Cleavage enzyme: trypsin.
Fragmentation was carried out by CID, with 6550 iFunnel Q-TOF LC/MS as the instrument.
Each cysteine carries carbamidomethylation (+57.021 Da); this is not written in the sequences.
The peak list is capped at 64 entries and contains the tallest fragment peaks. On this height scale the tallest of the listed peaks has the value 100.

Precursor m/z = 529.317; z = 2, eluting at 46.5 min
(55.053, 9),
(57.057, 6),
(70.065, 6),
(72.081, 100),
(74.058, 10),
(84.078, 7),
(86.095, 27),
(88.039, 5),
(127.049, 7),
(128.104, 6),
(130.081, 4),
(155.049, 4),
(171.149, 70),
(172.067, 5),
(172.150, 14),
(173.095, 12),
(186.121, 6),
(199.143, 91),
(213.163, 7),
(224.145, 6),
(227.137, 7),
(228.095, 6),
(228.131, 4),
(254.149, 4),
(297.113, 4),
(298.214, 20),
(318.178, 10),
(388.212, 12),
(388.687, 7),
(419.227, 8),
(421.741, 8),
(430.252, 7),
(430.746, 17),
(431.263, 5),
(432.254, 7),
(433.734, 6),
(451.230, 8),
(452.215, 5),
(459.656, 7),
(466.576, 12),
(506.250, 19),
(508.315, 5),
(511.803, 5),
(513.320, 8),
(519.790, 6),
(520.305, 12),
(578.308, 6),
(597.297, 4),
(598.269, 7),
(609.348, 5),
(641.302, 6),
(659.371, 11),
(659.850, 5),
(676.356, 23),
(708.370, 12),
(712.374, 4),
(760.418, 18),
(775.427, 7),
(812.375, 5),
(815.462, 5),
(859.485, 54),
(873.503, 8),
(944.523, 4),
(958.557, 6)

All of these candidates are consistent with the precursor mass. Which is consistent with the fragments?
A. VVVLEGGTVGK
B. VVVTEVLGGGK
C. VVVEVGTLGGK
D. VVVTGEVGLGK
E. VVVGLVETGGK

Candidate B, VVVTEVLGGGK. b and y ions that find a matching peak: 6 for A, 9 for B, 6 for C, 7 for D and 6 for E.

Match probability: 0.99
Peak annotations: 72.081 (imm. V); 86.095 (imm. L/I); 171.149 (a2); 199.143 (b2); 298.214 (b3); 318.178 (y4); 421.741 (y9-NH3 2+); 430.252 (y9 2+); 431.263 (y5); 520.305 (prec-H2O 2+); 659.371 (y7); 760.418 (y8); 859.485 (y9); 958.557 (y10)